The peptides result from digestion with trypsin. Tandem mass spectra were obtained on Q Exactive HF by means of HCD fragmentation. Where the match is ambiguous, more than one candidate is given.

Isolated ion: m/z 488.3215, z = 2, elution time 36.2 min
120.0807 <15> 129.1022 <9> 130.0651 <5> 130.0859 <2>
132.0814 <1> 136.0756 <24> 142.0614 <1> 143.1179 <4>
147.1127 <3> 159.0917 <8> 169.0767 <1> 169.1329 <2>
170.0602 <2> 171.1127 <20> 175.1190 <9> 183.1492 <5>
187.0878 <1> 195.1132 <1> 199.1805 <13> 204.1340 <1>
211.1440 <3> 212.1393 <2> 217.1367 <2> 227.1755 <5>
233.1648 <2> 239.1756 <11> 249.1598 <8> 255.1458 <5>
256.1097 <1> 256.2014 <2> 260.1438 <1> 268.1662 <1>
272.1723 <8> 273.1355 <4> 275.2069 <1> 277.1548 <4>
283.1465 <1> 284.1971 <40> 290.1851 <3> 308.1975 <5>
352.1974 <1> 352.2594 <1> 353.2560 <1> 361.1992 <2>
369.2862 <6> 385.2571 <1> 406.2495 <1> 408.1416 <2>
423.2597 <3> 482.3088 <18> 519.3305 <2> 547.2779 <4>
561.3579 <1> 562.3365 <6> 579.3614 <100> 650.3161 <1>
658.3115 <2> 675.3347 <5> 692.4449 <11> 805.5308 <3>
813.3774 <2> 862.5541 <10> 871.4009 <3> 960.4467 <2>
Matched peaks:
mz,ion
579.3614,y_5
284.1971,b_3
171.1127,b_2
482.3088,y_4
692.4449,y_6
862.5541,y_8
175.1190,y_1
272.1723,y_2
562.3365,y_5-NH3
308.1975,internal-LPP
183.1492,internal-LP-CO
255.1458,y_2-NH3
143.1179,a_2
211.1440,internal-LP
805.5308,y_7
290.1851,y_5++
256.2014,a_3
385.2571,y_3
195.1132,internal-PP
Putative IDs: {"IGLLPPIPR": "99%"}
PTMs: none | Molecular formula: C47H82N12O10 | Calculated mass: 974.6277 Da | Bond coverage: 8 of 8 | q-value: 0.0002 | Measured neutral mass: 974.628 Da | Order not fixed by the main ion series: none
Another precursor seems to contribute: LLYLFYEDMKK [z=3] - y_1 147.1127, b_2 227.1755, y_2 275.2069, y_3 406.2495, y_5 650.3161, y_6 813.3774, y_7 960.4467